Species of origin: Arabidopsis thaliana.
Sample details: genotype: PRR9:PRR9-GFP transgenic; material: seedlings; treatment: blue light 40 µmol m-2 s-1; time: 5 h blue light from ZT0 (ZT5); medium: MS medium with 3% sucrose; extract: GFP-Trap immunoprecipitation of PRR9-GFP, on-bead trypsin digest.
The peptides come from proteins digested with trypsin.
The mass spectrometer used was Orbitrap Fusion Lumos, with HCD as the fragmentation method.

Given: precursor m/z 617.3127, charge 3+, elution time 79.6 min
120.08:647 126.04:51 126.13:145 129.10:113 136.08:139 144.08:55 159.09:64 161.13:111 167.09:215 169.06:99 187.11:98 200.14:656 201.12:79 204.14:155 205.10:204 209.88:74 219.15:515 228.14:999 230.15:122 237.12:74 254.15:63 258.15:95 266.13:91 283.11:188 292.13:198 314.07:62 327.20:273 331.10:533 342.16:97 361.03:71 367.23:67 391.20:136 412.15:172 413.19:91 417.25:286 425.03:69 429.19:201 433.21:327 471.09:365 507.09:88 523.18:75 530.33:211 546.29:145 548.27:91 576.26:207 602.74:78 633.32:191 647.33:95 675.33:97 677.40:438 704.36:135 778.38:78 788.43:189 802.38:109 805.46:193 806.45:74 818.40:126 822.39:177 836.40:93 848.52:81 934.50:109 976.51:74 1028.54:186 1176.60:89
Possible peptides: {"[+57.0215]-FVYAHFPINASIGGDGK": "70%"}
Measured neutral mass: 1848.916 Da
Ion assignments:
228.14  internal-IGG
120.08  imm. F
433.21  y5
205.10  b1
633.32  y7
1028.54  y11
822.39  b6
204.14  y2
546.29  y6
136.08  imm. Y
704.36  y8
818.40  y9
129.10  y1-H2O
187.11  y2-NH3
675.33  b5
258.15  internal-SIG
647.33  a5